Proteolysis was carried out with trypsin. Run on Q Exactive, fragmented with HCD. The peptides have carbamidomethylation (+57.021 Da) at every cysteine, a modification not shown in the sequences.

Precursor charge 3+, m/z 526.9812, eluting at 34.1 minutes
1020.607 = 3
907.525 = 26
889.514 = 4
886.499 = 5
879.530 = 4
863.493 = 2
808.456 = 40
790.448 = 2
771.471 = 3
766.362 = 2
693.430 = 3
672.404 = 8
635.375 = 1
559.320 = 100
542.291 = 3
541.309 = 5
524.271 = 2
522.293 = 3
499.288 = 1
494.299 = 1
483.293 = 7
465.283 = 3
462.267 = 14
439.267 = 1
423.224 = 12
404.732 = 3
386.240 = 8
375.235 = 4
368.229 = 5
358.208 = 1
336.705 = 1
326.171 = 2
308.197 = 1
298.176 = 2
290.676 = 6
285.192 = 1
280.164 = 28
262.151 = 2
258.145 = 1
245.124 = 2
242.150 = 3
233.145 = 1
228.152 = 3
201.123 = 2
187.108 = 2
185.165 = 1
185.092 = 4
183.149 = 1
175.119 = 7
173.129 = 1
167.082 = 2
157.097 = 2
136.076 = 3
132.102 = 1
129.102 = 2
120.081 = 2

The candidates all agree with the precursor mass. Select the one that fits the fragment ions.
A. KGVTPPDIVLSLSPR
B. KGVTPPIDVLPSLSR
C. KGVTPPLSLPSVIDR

Option B, KGVTPPIDVLPSLSR. Matched ions (b and y): 15 for A, 20 for B and 8 for C.

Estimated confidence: 99%
Ions assigned: 175.12 [y(1) +R], 262.15 [y(2) +S], 375.24 [y(3) +L], 462.27 [y(4) +S], 559.32 [y(5) +P], 280.16 [y(5)²⁺], 672.40 [y(6) +L], 336.71 [y(6)²⁺], 771.47 [y(7) +V], 886.50 [y(8) +D], 285.19 [b(3) +KGV], 386.24 [b(4) +T], 483.29 [b(5) +P], 242.15 [b(5)²⁺], 290.68 [b(6)²⁺ +P], 693.43 [b(7) +I], 808.46 [b(8) +D], 404.73 [b(8)²⁺], 907.53 [b(9) +V], 1020.61 [b(10) +L], 245.12 [y(2)-NH3], 358.21 [y(3)-NH3], 541.31 [y(5)-H2O], 542.29 [y(5)-NH3], 368.23 [b(4)-H2O], 465.28 [b(5)-H2O], 233.15 [b(5)-H2O²⁺], 790.45 [b(8)-H2O], 889.51 [b(9)-H2O], 879.53 [a(9)], 129.10 [int. GV-CO], 157.10 [int. GV], 167.08 [int. PS-H2O], 173.13 [int. VT-CO], 185.09 [int. PS], 201.12 [int. VT], 258.15 [int. GVT], 298.18 [int. VTP], 308.20 [int. PPI], 326.17 [int. PID], 423.22 [int. PPID], 522.29 [int. PPIDV], 635.38 [int. PPIDVL]